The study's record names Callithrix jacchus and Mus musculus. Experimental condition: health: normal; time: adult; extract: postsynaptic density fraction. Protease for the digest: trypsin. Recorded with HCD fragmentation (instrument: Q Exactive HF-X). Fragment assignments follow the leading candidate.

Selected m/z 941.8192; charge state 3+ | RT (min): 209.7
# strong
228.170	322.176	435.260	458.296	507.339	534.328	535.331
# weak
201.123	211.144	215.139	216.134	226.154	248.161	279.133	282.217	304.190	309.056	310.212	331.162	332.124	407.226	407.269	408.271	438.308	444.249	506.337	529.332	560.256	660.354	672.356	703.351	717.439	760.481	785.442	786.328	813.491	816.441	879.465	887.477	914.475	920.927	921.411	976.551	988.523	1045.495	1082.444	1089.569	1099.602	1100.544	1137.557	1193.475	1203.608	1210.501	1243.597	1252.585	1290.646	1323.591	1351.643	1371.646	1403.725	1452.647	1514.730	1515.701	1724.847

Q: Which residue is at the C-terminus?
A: Residue: lysine (K).

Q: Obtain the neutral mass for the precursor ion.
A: (m/z − 1.00728) × 3 = 2822.436 Da.

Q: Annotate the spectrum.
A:
y2 248.161
y4 458.296
y5 529.332
y8 813.491
y9 976.551
y10 1137.557
y11 1252.585
y12 1351.643
y13 1514.730
y15 1724.847
b2 216.134
b3 331.162
b4 444.249
b6 672.356
b7 785.442
b8 914.475
b10 1099.602

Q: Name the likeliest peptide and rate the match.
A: SKDIEVLEGKPIYVDC[+58.0055]YGNLAPLTK (99%)

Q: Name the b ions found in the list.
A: b2, b3, b4, b6, b7, b8 and b10.

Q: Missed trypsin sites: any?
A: 1, namely after K2.

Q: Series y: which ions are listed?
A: y2, y4, y5, y8, y9, y10, y11, y12, y13 and y15.

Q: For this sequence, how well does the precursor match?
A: The calculated m/z equals 941.8210; accordingly, the error equals -1.9 ppm.